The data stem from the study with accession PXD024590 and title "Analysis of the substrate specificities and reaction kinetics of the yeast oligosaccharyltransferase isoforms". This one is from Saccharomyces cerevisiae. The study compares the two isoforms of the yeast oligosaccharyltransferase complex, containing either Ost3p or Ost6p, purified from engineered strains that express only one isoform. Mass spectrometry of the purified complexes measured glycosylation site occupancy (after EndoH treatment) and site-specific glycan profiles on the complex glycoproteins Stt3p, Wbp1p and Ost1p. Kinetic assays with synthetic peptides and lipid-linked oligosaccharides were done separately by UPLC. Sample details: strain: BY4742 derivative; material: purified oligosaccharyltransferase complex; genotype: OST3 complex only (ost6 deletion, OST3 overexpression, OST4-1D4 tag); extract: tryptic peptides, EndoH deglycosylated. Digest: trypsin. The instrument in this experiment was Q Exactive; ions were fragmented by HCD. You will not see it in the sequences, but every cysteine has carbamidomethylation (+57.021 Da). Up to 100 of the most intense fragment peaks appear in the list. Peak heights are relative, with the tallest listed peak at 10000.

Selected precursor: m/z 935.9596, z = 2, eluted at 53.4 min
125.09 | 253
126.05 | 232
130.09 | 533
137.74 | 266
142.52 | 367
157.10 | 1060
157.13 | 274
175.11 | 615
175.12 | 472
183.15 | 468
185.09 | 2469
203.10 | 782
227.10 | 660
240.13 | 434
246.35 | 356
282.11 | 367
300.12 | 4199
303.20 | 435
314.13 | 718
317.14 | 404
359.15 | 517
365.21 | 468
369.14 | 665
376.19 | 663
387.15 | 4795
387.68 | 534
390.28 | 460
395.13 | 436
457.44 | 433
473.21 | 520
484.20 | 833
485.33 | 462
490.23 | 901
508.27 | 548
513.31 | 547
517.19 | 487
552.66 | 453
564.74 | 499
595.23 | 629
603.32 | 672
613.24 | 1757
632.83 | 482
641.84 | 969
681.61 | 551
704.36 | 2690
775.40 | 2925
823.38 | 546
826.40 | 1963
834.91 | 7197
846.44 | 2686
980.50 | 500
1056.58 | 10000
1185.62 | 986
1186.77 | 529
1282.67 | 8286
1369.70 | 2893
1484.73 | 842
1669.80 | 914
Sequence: TTPSDSPEPLAATLNSNR
Assignment confidence: firm, 99%
Modifications: none | Formula: C77H127N23O31 | Mass error: -1.2 ppm | Matched intensity: 81% | Cleavages seen: 13 of 17 | Order not fixed by the main ion series: P3-S4, P9-L10, S16-N17
Peak labels:
y1	175.12
y3	376.19
y4	490.23
y5	603.32
y6	704.36
y7	775.40
y8	846.44
y10	1056.58
y11	1185.62
y12	1282.67
y12^2	641.84
y13	1369.70
y14	1484.73
y16^2	834.91
b2	203.10
y4-NH3	473.21
y12-H2O^2	632.83
y16-NH3^2	826.40
b2-H2O	185.09
b5-H2O	484.20
a2	175.11
internal PE	227.10
internal PSD-H2O	282.11
internal PSD	300.12
internal SPE	314.13
internal PSDS	387.15
internal PEPLA	508.27
internal PSDSPE	613.24